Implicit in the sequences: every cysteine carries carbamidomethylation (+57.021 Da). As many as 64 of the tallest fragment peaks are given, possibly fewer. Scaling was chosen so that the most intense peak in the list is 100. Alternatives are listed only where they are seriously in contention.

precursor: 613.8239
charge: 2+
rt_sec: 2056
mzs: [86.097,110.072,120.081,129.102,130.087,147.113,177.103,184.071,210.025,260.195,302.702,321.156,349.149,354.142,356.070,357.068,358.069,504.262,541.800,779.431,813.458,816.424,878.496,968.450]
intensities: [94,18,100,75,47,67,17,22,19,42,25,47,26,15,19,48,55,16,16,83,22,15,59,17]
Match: GSGFVFKDEIK (99%)
Chemical formula: C57H87N13O17
Calculated monoisotopic mass: 1225.6343 Da
Precursor error: -0.8 ppm
Share of listed intensity explained: 72%
Cleavages seen: 6 of 10
Observed mass: 1225.633 Da
What each peak is: 86.097: L/I immonium; 120.081: F immonium; 129.102: y1-H2O; 130.087: y1-NH3; 147.113: y1; 184.071: b3-H2O; 260.195: y2; 321.156: a4; 349.149: b4; 504.262: y4; 541.800: y9^2; 779.431: y6; 878.496: y7

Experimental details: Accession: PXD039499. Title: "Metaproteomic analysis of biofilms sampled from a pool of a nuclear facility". Sample details: organism: biofilm bacterial community (Sphingomonas, Caulobacter, Acidovorax); material: biofilm scraped from pool wall; setting: storage pool for radioactive materials in a nuclear facility. Proteins were digested with trypsin. Instrument | Q Exactive HF.